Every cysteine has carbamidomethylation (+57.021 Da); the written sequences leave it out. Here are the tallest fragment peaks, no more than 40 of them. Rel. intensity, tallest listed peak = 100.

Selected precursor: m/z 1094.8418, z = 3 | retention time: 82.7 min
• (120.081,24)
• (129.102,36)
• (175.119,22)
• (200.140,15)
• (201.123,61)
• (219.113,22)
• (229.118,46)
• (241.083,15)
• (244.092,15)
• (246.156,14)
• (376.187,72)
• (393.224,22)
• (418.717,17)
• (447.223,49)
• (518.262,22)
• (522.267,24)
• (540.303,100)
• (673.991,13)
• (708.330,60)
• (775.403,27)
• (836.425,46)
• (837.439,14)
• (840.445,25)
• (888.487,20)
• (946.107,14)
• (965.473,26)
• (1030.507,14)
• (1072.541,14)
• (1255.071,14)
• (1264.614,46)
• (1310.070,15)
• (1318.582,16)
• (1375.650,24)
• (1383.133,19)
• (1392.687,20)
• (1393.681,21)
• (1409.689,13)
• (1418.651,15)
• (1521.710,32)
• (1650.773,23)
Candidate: DIFAAKELENEENQEEQGLEEKGEEFAR selected as M+1 85%
Mods: none
Chemical formula: C139H213N37O55
Calculated mass: 3280.5008 Da
Explained intensity: 72%
Bonds covered: 18 of 27
Species: Homo sapiens
Neutral mass: 3281.504 Da (M+1 peak)
Residues the ladder does not order: D1-I2, E9-Q14, G18-E20, G23-E24
Fragment assignments:
| m/z | ion |
|---|---|
| 120.081 | Imm-F |
| 175.119 | y1 |
| 200.140 | internal AK |
| 201.123 | a2 |
| 219.113 | internal FA |
| 229.118 | b2 |
| 244.092 | internal EN |
| 246.156 | y2 |
| 376.187 | b3 |
| 393.224 | y3 |
| 418.717 | y7²⁺ |
| 447.223 | b4 |
| 518.262 | b5 |
| 522.267 | y4 |
| 708.330 | y6 |
| 775.403 | b7 |
| 836.425 | y7 |
| 888.487 | b8 |
| 965.473 | y8 |
| 1264.614 | y11 |
| 1310.070 | y22-NH3²⁺ |
| 1318.582 | y22²⁺ |
| 1375.650 | y12-NH3 |
| 1392.687 | y12 |
| 1393.681 | y12 isotope |
| 1521.710 | y13 |
| 1650.773 | y14 |

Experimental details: The sample was sourced from Homo sapiens. Conditions of this sample: clinical group: histologically normal; time: fetal; material: liver; extract: basic reversed-phase peptide fractionation; method: basic reversed-phase fractionation, LTQ Orbitrap Elite; fraction: 10. Protein cleavage by trypsin. The fragmentation method was HCD.